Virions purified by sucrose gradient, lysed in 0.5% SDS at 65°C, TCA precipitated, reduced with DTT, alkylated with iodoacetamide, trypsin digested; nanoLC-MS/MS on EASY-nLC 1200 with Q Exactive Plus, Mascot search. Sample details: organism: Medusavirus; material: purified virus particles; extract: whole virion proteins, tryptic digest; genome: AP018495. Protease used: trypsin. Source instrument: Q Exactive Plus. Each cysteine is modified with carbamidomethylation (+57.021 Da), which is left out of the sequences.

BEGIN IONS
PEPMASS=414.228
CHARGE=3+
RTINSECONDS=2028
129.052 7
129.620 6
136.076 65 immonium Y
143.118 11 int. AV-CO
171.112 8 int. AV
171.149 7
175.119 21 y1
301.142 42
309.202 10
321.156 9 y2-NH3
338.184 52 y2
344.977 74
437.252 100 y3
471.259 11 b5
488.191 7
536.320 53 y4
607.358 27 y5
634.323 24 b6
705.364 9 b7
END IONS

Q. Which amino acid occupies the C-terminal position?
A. Arginine, R.

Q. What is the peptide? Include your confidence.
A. DKAVGYAVVYR (prob. 99%)